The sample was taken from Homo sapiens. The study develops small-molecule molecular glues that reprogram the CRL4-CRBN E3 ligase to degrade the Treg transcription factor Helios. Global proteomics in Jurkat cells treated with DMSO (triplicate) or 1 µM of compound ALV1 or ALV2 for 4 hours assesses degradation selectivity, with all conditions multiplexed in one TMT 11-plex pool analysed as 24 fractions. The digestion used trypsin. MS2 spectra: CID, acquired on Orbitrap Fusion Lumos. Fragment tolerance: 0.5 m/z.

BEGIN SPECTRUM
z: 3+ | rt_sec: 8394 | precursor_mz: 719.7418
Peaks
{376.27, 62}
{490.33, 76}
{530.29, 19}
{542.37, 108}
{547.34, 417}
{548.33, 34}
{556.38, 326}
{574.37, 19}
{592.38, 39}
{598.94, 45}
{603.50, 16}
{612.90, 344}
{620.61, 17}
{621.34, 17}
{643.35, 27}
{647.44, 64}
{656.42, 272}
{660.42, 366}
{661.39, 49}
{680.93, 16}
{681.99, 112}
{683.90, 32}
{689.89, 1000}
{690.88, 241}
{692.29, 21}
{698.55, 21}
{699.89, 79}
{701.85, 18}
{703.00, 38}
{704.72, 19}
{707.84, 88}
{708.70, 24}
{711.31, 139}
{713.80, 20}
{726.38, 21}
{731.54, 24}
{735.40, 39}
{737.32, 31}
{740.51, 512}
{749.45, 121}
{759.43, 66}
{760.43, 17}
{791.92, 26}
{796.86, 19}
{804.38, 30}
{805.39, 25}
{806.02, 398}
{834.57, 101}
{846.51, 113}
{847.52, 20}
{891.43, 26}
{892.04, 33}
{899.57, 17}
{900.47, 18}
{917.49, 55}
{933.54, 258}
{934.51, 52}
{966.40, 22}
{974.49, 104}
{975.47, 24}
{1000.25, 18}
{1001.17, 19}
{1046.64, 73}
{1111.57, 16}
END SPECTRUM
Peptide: (+229.16)-EAC(+57.02)ITLGHLSSVLGNK(+229.16)
Reliability: near certain
PTMs: a TMT 6/10/11-plex tag on the N-terminus, carbamidomethylation on C3 and a TMT 6/10/11-plex tag on K16 | Calculated mass: 2156.2029 Da | Mass error: +0.3 ppm | Explained intensity: 62% | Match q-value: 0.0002 | Protein match: CLIP-associating protein 1 (CLASP1, Q7Z460) | Protein positions: 387-402 | Neutral mass: 2156.204 Da | Order taken from the database: E1-T5
Identified fragments:
376.27: y1
490.33: y2
547.34: y3
548.33: y3 iso1
556.38: b8++
592.38: y9++
612.90: b9++
643.35: y4-NH3
656.42: b10++
660.42: y4
661.39: y4 iso1
699.89: b11++
740.51: b12-H2O++
749.45: b12++
759.43: y5
760.43: y5 iso1
804.38: b5
806.02: b13++
834.57: b14++
846.51: y6
847.52: y6 iso1
917.49: b6
933.54: y7
934.51: y7 iso1
974.49: b7
975.47: b7 iso1
1046.64: y8
1111.57: b8